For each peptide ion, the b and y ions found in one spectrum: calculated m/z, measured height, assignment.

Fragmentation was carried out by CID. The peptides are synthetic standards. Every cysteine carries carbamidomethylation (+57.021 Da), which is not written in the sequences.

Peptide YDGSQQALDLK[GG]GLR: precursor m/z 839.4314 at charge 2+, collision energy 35
279.098 [20] [b2]
288.203 [20] [y2]
336.119 [50] [b3]
345.224 [350] [y3]
423.151 [30] [b4]
464.782 [10] [y7^2]
500.301 [10] [y8^2]
551.210 [40] [b5]
564.330 [20] [y9^2]
587.362 [440] [y4]
628.359 [50] [y10^2]
667.323 [80] [b11^2]
671.875 [100] [y11^2]
679.268 [100] [b6]
695.833 [30] [b12^2]
700.446 [1000] [y5]
750.305 [120] [b7]
752.376 [30] [b13^2]
757.900 [140] [y13^2]
815.473 [960] [y6]
863.389 [110] [b8]
928.557 [670] [y7]
978.416 [220] [b9]
999.595 [670] [y8]
1091.500 [110] [b10]
1127.653 [360] [y9]
1255.712 [50] [y10]
1333.638 [260] [b11]
1342.744 [20] [y11]
1390.660 [30] [b12]
1399.765 [20] [y12]
1503.744 [100] [b13]

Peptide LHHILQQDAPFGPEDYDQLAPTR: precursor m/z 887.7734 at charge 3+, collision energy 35
373.219 [270] [y3]
388.209 [10] [b3]
444.257 [200] [y4]
493.264 [30] [b8^2]
501.293 [30] [b4]
528.783 [60] [b9^2]
557.341 [80] [y5]
577.309 [40] [b10^2]
614.377 [40] [b5]
650.844 [80] [b11^2]
652.810 [200] [y11^2]
679.354 [250] [b12^2]
681.320 [60] [y12^2]
685.399 [100] [y6]
727.881 [10] [b13^2]
742.436 [70] [b6]
754.854 [10] [y13^2]
792.402 [40] [b14^2]
800.426 [110] [y7]
803.381 [1000] [y14^2]
838.899 [210] [y15^2]
849.915 [110] [b15^2]
870.494 [60] [b7]
931.447 [110] [b16^2]
960.442 [40] [y17^2]
963.489 [110] [y8]
985.521 [120] [b8]
988.961 [40] [b17^2]
1024.471 [30] [y18^2]
1052.990 [120] [b18^2]
1056.558 [530] [b9]
1078.516 [100] [y9]
1081.013 [20] [y19^2]
1109.532 [420] [b19^2]
1137.556 [60] [y20^2]
1145.050 [890] [b20^2]
1206.085 [30] [y21^2]
1207.559 [40] [y10]
1244.101 [20] [b22^2]
1300.680 [110] [b11]
1304.612 [200] [y11]
1357.701 [100] [b12]
1361.633 [150] [y12]
1508.702 [30] [y13]
1605.754 [60] [y14]

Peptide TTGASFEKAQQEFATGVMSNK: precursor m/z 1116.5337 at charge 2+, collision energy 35
479.228 [250] [y4]
635.318 [250] [y6]
694.304 [750] [b7]
736.366 [500] [y7]
807.403 [1000] [y8]
822.399 [250] [b8]
893.436 [500] [b9]
954.471 [500] [y9]
1015.486 [250] [y19^2]
1021.495 [250] [b10]
1066.010 [500] [y20^2]
1211.573 [250] [y11]
1278.596 [250] [b12]
1410.668 [750] [y13]
1753.839 [250] [b17]

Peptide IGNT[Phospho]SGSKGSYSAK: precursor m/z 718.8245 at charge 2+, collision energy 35
218.150 [40] [y2]
285.156 [80] [b3]
305.182 [130] [y3]
414.217 [10] [y8^2]
442.727 [30] [y9^2]
466.170 [110] [b4]
468.245 [130] [y4]
485.206 [10] [b10^2]
486.243 [80] [y10^2]
553.202 [30] [b5]
555.277 [120] [y5]
566.737 [10] [b11^2]
576.750 [200] [y11^2]
610.223 [30] [b6]
612.299 [610] [y6]
633.772 [240] [y12^2]
645.772 [40] [b13^2]
662.282 [410] [y13^2]
697.255 [50] [b7]
740.394 [180] [y7]
825.350 [170] [b8]
827.426 [150] [y8]
882.372 [30] [b9]
884.447 [580] [y9]
969.404 [40] [b10]
971.479 [1000] [y10]
1132.467 [70] [b11]
1152.493 [30] [y11]
1219.499 [50] [b12]
1266.536 [10] [y12]
1290.536 [110] [b13]

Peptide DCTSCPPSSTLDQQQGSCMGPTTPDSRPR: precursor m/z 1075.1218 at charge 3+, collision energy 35
377.113 [10] [b3]
515.305 [40] [y4]
542.281 [10] [y10^2]
607.801 [10] [y11^2]
624.175 [30] [b5]
687.816 [10] [y12^2]
727.385 [30] [y6]
951.931 [50] [y17^2]
992.345 [20] [b9]
1009.444 [40] [y18^2]
1065.986 [20] [y19^2]
1116.510 [20] [y20^2]
1160.026 [20] [y21^2]
1203.542 [30] [y22^2]
1252.069 [70] [y23^2]
1300.595 [1000] [y24^2]
1380.610 [140] [y25^2]
1424.126 [100] [y26^2]
1474.650 [70] [y27^2]

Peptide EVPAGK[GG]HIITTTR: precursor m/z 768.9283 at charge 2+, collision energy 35
377.214 [10] [y3]
478.262 [60] [y4]
542.317 [10] [y8^2]
570.828 [40] [y9^2]
591.346 [50] [y5]
606.346 [10] [y10^2]
654.873 [1000] [y11^2]
696.367 [20] [b6]
704.430 [90] [y6]
833.426 [10] [b7]
841.489 [70] [y7]
946.510 [10] [b8]
1059.595 [20] [b9]
1140.648 [20] [y9]
1308.738 [20] [y11]